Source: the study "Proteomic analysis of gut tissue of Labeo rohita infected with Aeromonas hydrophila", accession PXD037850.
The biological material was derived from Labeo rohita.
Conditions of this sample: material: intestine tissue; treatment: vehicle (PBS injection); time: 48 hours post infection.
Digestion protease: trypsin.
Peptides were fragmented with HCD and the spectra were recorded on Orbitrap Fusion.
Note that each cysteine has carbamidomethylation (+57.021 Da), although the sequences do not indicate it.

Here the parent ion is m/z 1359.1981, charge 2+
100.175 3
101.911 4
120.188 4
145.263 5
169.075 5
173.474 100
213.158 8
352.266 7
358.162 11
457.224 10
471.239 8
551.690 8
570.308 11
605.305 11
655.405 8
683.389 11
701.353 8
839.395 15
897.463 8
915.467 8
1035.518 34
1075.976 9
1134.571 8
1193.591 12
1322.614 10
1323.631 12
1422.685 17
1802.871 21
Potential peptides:
1) VLLDELMTPQGVVEGTPVSFANSWK, fairly high, 90%
PTMs: none
Mass error: +1.3 ppm
Matched intensity: 42%
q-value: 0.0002
Observed mass: 2716.382 Da
Residues the ladder does not order: V1-L2, L3-E5, M7-T8, P9-V13, G15-T16, P17-V18, S19-F20, A21-K25
Ions assigned: 1035.518: y9; 1802.871: y17; 839.395: y7; 1193.591: y11; 605.305: y5; 683.389: b6; 570.308: b5; 1322.614: y12; 213.158: b2; 915.467: b8; 897.463: b8-H2O; 471.239: int(LLDE)